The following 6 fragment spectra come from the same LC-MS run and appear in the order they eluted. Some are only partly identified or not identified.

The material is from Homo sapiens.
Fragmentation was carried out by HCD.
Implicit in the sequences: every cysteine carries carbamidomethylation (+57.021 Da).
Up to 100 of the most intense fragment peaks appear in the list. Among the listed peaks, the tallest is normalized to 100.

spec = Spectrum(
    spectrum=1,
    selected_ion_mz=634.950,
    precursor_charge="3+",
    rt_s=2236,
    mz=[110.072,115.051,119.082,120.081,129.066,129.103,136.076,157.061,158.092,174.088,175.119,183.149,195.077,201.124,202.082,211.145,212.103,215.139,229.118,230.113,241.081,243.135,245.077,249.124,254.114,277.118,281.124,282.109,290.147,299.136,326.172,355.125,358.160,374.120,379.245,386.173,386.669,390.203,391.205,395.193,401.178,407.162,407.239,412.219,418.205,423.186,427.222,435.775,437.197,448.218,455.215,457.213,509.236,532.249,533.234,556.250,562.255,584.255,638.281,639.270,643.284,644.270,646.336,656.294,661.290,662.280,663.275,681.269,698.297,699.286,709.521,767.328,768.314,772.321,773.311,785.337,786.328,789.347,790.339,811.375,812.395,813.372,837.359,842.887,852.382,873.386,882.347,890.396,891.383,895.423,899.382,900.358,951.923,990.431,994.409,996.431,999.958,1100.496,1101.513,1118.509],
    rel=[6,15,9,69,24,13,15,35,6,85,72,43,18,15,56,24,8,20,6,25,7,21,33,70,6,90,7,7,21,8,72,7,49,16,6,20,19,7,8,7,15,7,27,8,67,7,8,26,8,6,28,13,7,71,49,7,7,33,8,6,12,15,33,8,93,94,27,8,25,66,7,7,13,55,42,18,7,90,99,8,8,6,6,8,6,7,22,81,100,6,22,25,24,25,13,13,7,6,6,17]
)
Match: NSPLDEENLTQEN[Deamidated]QDR (prob. 45%); or NSPLDEEN[Deamidated]LTQENQDR (prob. 30%); or NSPLDEENLTQ[Deamidated]ENQDR (prob. 20%)
Same sequence; the site is what is uncertain.
Protein match: Alpha-1-antichymotrypsin (SERPINA3, P01011)
Taxon: Homo sapiens
Assignments for the first candidate: y1-NH3 158.092 | a2 174.088 | y1 175.119 | b2 202.082 | b3-H2O 281.124 | b3-NH3 282.109 | y2 290.147 | b3 299.136 | internal-PLD 326.172 | internal-LDE 358.160 | internal-DEE 374.120 | y6-H2O++ 386.669 | b4-NH3 395.193 | y3-NH3 401.178 | b4 412.219 | y3 418.205 | y7-H2O++ 437.197 | internal-PLDE 455.215 | b5-H2O 509.236 | y4 533.234 | internal-PLDEE 584.255 | b6-H2O 638.281 | b6-NH3 639.270 | y5-H2O 644.270 | b6 656.294 | y5 662.280 | internal-PLDEEN 698.297 | b7-H2O 767.328 | b7-NH3 768.314 | y6-H2O 772.321 | y6-NH3 773.311 | b7 785.337 | y6 790.339 | y7-H2O 873.386 | b8-NH3 882.347 | y7 891.383 | b8 899.382 | p++ 951.923 | y9-H2O 1100.496 | y9 1118.509

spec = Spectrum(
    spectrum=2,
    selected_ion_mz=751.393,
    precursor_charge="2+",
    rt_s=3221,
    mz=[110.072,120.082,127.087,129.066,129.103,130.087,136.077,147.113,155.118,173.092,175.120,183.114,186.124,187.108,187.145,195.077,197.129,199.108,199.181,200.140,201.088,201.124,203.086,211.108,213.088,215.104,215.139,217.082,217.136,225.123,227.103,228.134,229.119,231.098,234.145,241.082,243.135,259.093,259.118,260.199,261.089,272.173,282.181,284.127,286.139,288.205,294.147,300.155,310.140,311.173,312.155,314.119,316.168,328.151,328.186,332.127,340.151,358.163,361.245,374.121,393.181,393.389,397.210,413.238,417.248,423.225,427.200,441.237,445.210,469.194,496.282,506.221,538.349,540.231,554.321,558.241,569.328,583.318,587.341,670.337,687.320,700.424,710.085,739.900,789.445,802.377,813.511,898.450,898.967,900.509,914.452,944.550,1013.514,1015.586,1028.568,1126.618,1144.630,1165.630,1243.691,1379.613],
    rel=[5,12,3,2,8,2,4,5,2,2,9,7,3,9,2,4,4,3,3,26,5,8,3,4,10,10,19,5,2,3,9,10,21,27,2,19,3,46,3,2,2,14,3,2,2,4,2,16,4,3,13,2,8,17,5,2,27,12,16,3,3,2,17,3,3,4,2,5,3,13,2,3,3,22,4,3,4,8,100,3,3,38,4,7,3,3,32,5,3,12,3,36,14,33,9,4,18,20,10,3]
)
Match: EEVEAMLLPETLK (prob. 99%)
Mods: none
Protein match: Alpha-1-antichymotrypsin (SERPINA3, P01011)
Taxon: Homo sapiens
Assignments: y1-H2O 129.103 | y1-NH3 130.087 | y1 147.113 | internal-EA-CO 173.092 | internal-TL-CO 187.145 | internal-TL-H2O 197.129 | internal-PE-CO 199.108 | internal-EA 201.088 | internal-EV-CO 201.124 | internal-AM 203.086 | internal-EV-H2O 211.108 | internal-TL 215.139 | internal-PE 227.103 | internal-EV 229.119 | a2 231.098 | b2-H2O 241.082 | b2 259.093 | y2 260.199 | internal-VEA 300.155 | internal-PET-H2O 310.140 | internal-EAM-H2O 314.119 | internal-AML 316.168 | internal-PET 328.151 | internal-EAM 332.127 | b3-H2O 340.151 | b3 358.163 | y3 361.245 | internal-LPET 441.237 | internal-EAML 445.210 | b4-H2O 469.194 | b5-H2O 540.231 | b5 558.241 | y5-H2O 569.328 | y5 587.341 | y6 700.424 | y7 813.511 | y8 944.550 | y9 1015.586 | y10-H2O 1126.618 | y10 1144.630 | y11 1243.691

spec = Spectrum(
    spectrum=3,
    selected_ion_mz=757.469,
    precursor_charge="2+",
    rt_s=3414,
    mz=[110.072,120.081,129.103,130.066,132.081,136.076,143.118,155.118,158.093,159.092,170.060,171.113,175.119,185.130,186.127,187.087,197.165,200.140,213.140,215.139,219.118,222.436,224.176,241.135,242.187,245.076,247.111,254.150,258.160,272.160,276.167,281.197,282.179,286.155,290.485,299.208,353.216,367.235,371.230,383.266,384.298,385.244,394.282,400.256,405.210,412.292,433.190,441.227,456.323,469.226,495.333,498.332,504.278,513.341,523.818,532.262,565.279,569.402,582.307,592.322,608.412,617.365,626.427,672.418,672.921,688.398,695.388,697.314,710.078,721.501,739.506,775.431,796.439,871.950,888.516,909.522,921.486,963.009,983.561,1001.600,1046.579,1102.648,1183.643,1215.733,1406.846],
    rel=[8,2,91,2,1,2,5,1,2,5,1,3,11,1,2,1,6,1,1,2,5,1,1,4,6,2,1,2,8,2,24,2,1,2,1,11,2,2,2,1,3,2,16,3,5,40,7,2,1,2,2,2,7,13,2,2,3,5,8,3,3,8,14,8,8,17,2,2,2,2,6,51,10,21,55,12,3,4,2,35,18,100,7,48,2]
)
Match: AVKITLLSALVETR (prob. 99%)
Mods: none
Protein match: Alpha-1-antichymotrypsin (SERPINA3, P01011)
Taxon: Homo sapiens
Assignments: a2 143.118 | y1-NH3 158.093 | b2 171.113 | y1 175.119 | internal-AL 185.130 | internal-IT 215.139 | internal-KI 242.187 | internal-LSA-H2O 254.150 | internal-LSA 272.160 | y2 276.167 | b3-H2O 281.197 | b3-NH3 282.179 | b3 299.208 | internal-SALV 371.230 | a4 384.298 | internal-LLSA 385.244 | b4-H2O 394.282 | y3 405.210 | b4 412.292 | b5-H2O 495.333 | y4 504.278 | b5 513.341 | b6-H2O 608.412 | y5 617.365 | b6 626.427 | y12++ 672.418 | y12++ isotope 672.921 | y6 688.398 | b7-H2O 721.501 | b7 739.506 | y7 775.431 | y8 888.516 | y9 1001.600 | y10 1102.648 | y11 1215.733

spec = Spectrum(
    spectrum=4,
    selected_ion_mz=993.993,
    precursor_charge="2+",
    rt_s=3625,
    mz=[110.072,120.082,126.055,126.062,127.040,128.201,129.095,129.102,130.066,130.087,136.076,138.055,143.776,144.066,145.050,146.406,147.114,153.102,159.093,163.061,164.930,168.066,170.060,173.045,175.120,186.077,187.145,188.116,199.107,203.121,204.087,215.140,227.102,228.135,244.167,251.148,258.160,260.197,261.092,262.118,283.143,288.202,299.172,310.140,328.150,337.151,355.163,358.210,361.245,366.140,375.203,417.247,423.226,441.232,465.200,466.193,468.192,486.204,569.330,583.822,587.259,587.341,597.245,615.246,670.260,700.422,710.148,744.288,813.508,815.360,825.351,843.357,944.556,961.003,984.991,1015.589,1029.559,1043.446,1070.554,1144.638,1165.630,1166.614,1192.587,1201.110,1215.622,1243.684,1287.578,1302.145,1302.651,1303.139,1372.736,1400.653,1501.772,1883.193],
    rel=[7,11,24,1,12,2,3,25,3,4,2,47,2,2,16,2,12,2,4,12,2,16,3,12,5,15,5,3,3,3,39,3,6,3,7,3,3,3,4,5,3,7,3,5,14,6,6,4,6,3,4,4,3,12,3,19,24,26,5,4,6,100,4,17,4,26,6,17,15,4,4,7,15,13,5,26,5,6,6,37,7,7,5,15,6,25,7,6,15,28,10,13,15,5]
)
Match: [Gln->pyro-Glu]-QDKMEEVEAMLLPETLK (prob. 99%)
Mods: cyclisation to pyroglutamate on the N-terminus
Protein match: Alpha-1-antichymotrypsin (SERPINA3, P01011)
Taxon: Homo sapiens
Assignments: y1-H2O 129.102 | y1-NH3 130.087 | y1 147.114 | internal-TL-CO 187.145 | internal-PE-CO 199.107 | internal-TL 215.140 | internal-PE 227.102 | y2 260.197 | internal-ME 261.092 | internal-PET-H2O 310.140 | internal-PET 328.150 | b3-H2O 337.151 | b3 355.163 | y3 361.245 | internal-LPET 441.232 | b4-H2O 468.192 | b4 486.204 | y5-H2O 569.330 | y5 587.341 | b5-H2O 597.245 | b5 615.246 | y6 700.422 | b6 744.288 | y7 813.508 | a7 815.360 | b7-H2O 825.351 | b7 843.357 | y8 944.556 | p-H2O++ 984.991 | y9 1015.589 | b9 1043.446 | y10 1144.638 | y11 1243.684 | b11 1287.578 | y12 1372.736 | b12 1400.653 | y13 1501.772

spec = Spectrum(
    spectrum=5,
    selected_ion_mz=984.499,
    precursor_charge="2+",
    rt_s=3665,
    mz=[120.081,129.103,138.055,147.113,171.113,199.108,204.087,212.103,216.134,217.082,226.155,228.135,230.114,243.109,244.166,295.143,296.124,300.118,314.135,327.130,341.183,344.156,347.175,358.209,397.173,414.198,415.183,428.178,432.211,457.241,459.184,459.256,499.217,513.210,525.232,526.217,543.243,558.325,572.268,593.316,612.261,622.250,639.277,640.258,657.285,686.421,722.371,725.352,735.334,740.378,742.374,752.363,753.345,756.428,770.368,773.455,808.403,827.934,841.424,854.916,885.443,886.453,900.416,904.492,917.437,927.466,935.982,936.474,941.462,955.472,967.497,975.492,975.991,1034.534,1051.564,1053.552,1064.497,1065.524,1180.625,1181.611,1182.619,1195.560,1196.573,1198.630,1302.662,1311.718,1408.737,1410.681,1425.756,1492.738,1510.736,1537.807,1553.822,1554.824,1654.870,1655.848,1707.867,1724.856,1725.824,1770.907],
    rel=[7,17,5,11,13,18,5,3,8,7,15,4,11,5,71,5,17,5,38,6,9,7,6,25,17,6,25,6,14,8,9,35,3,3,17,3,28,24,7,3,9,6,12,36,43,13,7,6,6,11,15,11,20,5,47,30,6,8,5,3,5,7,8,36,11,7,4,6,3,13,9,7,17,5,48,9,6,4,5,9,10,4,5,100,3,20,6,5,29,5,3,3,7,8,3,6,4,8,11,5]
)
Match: PTDTQNIFFMSKVTNPK (prob. 99%)
Mods: none
Protein match: Alpha-1-antichymotrypsin (SERPINA3, P01011)
Taxon: Homo sapiens
Assignments: immonium F 120.081 | y1-H2O 129.103 | y1 147.113 | a2 171.113 | b2 199.108 | internal-NP 212.103 | internal-SK 216.134 | internal-TD 217.082 | y2-H2O 226.155 | internal-NI 228.135 | internal-TQ 230.114 | internal-QN 243.109 | y2 244.166 | internal-FF 295.143 | b3-H2O 296.124 | b3 314.135 | y3-NH3 341.183 | internal-TQN 344.156 | internal-MSK 347.175 | y3 358.209 | b4-H2O 397.173 | b4 415.183 | internal-TQNI 457.241 | internal-DTQN 459.184 | y4 459.256 | b5-H2O 525.232 | b5-NH3 526.217 | b5 543.243 | y5 558.325 | b6-H2O 639.277 | b6-NH3 640.258 | b6 657.285 | y6 686.421 | a7 742.374 | b7-H2O 752.363 | b7-NH3 753.345 | y7-NH3 756.428 | b7 770.368 | y7 773.455 | y14++ 827.934 | y15++ 885.443 | b8-NH3 900.416 | y8 904.492 | b8 917.437 | y16-NH3++ 927.466 | y16++ 935.982 | p-H2O++ 975.492 | p-NH3++ 975.991 | y9-NH3 1034.534 | y9 1051.564 | b9 1064.497 | y10-H2O 1180.625 | y10-NH3 1181.611 | y10-NH3 isotope 1182.619 | y10 1198.630 | y11 1311.718 | y12-NH3 1408.737 | b12 1410.681 | y12 1425.756 | y13 1553.822 | y13 isotope 1554.824 | y14 1654.870

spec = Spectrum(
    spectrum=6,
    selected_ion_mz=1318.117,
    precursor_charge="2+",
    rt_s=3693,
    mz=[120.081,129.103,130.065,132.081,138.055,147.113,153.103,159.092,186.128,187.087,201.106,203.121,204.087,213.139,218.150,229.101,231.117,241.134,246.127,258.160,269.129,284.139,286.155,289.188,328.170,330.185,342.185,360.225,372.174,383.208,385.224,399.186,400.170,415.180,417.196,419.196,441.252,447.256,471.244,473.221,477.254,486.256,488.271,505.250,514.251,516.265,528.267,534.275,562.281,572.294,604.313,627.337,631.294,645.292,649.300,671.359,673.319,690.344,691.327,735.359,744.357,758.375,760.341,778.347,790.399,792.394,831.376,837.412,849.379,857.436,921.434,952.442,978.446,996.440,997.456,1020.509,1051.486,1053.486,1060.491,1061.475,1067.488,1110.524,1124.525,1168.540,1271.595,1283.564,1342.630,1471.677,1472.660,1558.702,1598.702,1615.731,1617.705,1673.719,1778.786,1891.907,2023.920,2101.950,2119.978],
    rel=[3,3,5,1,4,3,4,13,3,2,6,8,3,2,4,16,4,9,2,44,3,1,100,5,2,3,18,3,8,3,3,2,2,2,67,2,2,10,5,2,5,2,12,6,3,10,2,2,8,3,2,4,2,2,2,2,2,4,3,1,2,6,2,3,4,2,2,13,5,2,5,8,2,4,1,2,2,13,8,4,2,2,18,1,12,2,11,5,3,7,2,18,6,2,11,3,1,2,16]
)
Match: [Carbamyl]-TEDAKRLYGSEAFATDFQDSAAAK (prob. 99%)
Mods: carbamylation on the N-terminus
Protein match: Alpha-1-antichymotrypsin (SERPINA3, P01011)
Taxon: Homo sapiens
Assignments: immonium F 120.081 | y1-H2O 129.103 | y1 147.113 | y2 218.150 | y3 289.188 | y4 360.225 | internal-EAFA 419.196 | y5 447.256 | y6 562.281 | y7-NH3 673.319 | y7 690.344 | b6 744.357 | y8 837.412 | y9 952.442 | b8 1020.509 | y10 1053.486 | y11 1124.525 | y12 1271.595 | y13 1342.630 | y14 1471.677 | y15 1558.702 | y16-NH3 1598.702 | y16 1615.731 | y17 1778.786